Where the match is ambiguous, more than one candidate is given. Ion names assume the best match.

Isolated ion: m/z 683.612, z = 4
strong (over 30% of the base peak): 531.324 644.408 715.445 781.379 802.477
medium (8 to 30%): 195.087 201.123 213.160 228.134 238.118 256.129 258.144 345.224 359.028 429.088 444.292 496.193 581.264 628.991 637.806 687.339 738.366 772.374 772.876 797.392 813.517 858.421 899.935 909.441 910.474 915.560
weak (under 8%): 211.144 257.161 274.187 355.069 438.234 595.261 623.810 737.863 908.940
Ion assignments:
  274.187 y2
  345.224 y3
  444.292 y4
  531.324 y5
  644.408 y6
  715.445 y7
  802.477 y8
  915.560 y9
  195.087 b2
  496.193 b4
  595.261 b5
  581.264 b9++
  637.806 b10++
  687.339 b11++
  737.863 b12++
  781.379 b13++
  858.421 b15++
  908.940 b16++
  257.161 y2-NH3
  772.374 b13-H2O++
  899.935 b16-H2O++
  201.123 internal-VT
  213.160 internal-IV
  238.118 internal-PGT-H2O
  256.129 internal-PGT
  258.144 internal-SVA
  738.366 b12++ iso1
  772.876 b13-H2O++ iso1
  909.441 b16++ iso1
Putative IDs:
  HGWDVKHDWIVTSPGTISALSVAVR, firm
Modifications: none
Calculated monoisotopic mass: 2730.4242 Da
Bond coverage: 17 of 24
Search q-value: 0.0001
From protein: cysteine-S-conjugate beta-lyase (COPRO5265_1490, B5Y668)
Protein's organism: Coprothermobacter proteolyticus
Measured neutral mass: 2730.419 Da

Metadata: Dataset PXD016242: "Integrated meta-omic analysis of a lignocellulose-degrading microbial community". Recorded for this sample: organism: SEM1b microbial consortium (Ruminiclostridium thermocellum, Coprothermobacter proteolyticus, Methanothermobacter thermautotrophicus and others); material: cells from culture; medium: spruce cellulose medium; time: 13 h. Proteolysis was carried out with trypsin. MS2 spectra: HCD, acquired on Q Exactive.